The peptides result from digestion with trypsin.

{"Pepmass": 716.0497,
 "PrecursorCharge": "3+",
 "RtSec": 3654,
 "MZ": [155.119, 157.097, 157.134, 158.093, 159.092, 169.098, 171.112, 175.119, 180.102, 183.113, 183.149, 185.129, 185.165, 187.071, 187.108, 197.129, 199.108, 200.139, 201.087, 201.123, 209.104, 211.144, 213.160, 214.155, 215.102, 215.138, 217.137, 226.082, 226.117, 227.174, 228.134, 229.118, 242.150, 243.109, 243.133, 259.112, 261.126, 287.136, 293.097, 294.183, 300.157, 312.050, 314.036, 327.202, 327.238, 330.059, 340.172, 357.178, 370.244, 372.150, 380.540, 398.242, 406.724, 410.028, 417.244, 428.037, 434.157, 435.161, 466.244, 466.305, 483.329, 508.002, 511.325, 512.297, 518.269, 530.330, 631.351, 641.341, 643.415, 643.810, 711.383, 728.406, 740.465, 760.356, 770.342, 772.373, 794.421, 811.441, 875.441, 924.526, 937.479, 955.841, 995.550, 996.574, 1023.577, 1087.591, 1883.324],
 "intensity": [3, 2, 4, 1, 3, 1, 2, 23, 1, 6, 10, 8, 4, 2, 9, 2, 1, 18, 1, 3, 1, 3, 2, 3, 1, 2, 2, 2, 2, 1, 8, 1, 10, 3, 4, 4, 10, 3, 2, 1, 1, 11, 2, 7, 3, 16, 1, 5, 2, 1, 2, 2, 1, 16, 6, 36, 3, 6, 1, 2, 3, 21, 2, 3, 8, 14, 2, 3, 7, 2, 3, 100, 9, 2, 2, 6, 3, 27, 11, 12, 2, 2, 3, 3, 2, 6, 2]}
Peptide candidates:
* LAGIGVIENQYLM(+15.99)PLNQTR 99%
Modified residues: oxidation on M13
Elemental formula: C94H156N26O29S
Monoisotopic mass: 2145.1252 Da
Backbone bonds with an ion: 9 of 18
Observed mass: 2145.127 Da
Peak assignments: 175.119 y1 | 518.269 y4 | 631.351 y5 | 728.406 y6 | 875.441 y7 | 185.129 b2 | 242.150 b3 | 511.325 b6 | 995.550 b10 | 158.093 y1-NH3 | 711.383 y6-NH3 | 811.441 y7-CH4SO | 924.526 y8-CH4SO | 1087.591 y9-CH4SO | 157.134 a2 | 214.155 a3 | 483.329 a6 | 228.134 internal GIG | 327.202 internal GIGV | 357.178 internal IEN | 372.150 internal ENQ